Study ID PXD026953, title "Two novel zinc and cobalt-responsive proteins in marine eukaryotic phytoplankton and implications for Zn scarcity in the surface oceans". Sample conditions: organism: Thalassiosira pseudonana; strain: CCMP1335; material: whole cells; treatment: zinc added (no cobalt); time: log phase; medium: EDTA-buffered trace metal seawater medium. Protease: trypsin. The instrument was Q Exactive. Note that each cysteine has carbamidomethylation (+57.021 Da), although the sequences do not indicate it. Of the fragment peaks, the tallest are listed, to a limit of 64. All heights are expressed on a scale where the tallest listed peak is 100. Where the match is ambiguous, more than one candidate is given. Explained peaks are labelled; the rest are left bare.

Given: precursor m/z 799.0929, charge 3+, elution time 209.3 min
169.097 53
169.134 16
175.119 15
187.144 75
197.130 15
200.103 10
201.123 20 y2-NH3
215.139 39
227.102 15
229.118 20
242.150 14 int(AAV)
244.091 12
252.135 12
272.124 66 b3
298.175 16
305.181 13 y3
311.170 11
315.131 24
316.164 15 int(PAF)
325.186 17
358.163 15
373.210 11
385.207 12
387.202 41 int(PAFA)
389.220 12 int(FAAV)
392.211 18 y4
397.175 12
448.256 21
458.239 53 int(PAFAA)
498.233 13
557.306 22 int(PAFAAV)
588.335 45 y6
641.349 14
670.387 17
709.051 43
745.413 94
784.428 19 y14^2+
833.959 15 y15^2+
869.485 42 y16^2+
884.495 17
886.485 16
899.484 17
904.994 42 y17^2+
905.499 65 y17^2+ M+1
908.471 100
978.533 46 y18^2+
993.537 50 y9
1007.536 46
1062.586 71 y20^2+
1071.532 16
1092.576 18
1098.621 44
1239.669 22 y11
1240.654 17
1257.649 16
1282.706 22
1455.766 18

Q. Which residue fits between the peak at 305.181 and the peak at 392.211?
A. Gap of 87.030 observed, consistent with residue mass 87.032 for serine (S).

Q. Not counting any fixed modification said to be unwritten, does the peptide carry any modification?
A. No modification to report.

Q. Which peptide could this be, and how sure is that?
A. AAEPAFAAVLSQFVYNKPVSSAK
Confidence: 99%